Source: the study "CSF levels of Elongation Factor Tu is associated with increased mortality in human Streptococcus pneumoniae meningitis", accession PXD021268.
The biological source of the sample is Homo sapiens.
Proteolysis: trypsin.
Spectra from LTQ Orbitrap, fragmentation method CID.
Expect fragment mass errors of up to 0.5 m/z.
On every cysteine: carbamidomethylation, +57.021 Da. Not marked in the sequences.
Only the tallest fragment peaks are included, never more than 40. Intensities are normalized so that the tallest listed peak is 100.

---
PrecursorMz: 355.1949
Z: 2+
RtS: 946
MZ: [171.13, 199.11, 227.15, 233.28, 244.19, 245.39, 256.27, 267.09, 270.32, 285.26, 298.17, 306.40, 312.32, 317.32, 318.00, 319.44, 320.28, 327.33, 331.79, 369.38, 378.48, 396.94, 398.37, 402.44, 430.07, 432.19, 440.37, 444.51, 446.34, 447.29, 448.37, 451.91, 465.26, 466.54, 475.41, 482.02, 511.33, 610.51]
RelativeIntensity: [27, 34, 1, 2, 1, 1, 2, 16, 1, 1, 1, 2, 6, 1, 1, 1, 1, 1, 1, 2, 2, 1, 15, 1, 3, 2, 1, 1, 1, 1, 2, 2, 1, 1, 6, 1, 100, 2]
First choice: VVLGAHN
Confidence: 98%
Modifications: none
Formula: C31H52N10O9
Calculated mass: 708.3919 Da
Error: -23.4 ppm
Explained intensity: 74%
Backbone bonds with an ion: 3 of 6
Measured neutral mass: 708.375 Da
Cleavage: one end was not made by the enzyme
Order not shown by the fragments: G4-N7
Matched peaks:
  171.13 a2
  199.11 b2
  256.27 y5++
  312.32 b3
  398.37 y4
  511.33 y5
  610.51 y6